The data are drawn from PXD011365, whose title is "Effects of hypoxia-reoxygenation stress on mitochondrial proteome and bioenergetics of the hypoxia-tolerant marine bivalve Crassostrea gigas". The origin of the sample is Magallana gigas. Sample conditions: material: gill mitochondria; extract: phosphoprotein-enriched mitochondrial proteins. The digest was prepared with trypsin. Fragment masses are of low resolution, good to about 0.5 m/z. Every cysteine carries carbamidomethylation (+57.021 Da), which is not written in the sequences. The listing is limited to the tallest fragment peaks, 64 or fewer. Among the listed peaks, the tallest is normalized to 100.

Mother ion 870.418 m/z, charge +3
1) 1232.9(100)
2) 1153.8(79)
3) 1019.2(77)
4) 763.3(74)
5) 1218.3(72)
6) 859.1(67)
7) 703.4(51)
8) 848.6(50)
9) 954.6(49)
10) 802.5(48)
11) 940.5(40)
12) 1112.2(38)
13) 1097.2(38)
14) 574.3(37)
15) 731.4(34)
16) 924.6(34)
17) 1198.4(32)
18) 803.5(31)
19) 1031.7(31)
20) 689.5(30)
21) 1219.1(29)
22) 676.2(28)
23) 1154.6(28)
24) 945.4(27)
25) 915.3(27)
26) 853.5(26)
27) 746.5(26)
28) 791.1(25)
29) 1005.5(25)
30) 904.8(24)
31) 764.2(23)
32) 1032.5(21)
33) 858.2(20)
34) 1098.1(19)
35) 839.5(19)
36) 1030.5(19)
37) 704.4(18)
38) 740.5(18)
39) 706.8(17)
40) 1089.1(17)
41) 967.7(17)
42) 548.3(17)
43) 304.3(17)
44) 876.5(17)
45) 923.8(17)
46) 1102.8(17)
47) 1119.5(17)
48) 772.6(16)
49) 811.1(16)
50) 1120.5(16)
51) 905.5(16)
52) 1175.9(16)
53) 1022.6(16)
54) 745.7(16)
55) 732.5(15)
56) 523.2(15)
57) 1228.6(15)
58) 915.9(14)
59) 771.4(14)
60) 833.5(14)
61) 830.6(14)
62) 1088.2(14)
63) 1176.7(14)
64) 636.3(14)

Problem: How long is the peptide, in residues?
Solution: It has 21 residues.

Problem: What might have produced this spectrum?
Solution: LYQQLDDKDEEINELSQMIER (prob. 0.99)

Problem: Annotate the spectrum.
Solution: 1153.8: b(19)++; 763.3: y(6)+; 1218.3: b(20)++; 1097.2: b(18)++; 1031.7: b(17)++; 689.5: b(11)++; 676.2: y(5)+; 1005.5: y(8)+; 764.2: y(6)+ M+1; 967.7: b(16)++; 548.3: y(4)+; 304.3: y(2)+; 876.5: y(7)+ or b(7)+; 923.8: b(15)++; 1119.5: y(9)+ or b(9)+; 1022.6: b(17)-H2O++; 745.7: y(12)++ or b(12)++; 1088.2: b(18)-H2O++

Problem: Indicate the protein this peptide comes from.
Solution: Kinesin-like protein (A0A8W8M462), residues 425 to 445.

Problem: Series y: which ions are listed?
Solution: y2, y4, y5, y6 and y8.

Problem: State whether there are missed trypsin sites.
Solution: Number missed: 1, directly after K8.